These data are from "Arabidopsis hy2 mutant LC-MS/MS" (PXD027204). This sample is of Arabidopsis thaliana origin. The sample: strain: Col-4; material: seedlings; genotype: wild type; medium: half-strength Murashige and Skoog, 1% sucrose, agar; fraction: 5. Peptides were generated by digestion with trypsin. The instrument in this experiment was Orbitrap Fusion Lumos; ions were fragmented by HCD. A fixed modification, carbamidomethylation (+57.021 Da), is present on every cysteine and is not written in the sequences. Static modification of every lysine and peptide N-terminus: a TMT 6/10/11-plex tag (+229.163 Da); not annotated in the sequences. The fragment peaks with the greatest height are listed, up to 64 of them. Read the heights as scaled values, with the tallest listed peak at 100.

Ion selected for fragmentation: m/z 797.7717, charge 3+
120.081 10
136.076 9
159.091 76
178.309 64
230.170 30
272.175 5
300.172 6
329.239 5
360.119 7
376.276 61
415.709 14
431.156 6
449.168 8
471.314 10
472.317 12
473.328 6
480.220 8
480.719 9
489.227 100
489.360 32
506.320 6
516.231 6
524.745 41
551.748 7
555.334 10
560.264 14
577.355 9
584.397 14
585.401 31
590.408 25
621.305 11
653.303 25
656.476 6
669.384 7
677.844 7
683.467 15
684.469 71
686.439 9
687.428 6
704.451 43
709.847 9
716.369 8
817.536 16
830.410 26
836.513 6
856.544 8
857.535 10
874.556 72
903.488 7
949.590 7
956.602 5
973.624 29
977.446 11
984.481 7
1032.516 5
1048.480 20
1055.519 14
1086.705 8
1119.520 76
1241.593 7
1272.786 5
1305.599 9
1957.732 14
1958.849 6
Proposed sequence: VEEENM(+15.99)AAWLVGINTLK
Conf.: high, 99%
Mods: oxidation on M6
Formula: C101[13C]8H177N23[15N]2O32S
Backbone bonds with an ion: 14 of 16
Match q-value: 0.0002
From protein: Sorbitol dehydrogenase (SDH, Q9FJ95)
Residues: 14-30
Organism: Arabidopsis thaliana
Peak identities: 159.091 imm. W | 230.170 intact tag | 272.175 int. WL-CO | 300.172 int. WL | 329.239 b1 | 376.276 y1 | 489.360 y2 | 590.408 y3 | 686.439 y4-H2O | 687.428 y4-NH3 | 704.451 y4 | 716.369 b4 | 817.536 y5 | 830.410 b5 | 856.544 y6-H2O | 857.535 y6-NH3 | 874.556 y6 | 956.602 y7-NH3 | 973.624 y7 | 977.446 b6 | 984.481 b7-CH4SO | 1048.480 b7 | 1055.519 b8-CH4SO | 1086.705 y8 | 1119.520 b8 | 1241.593 b9-CH4SO | 1272.786 y9 | 1305.599 b9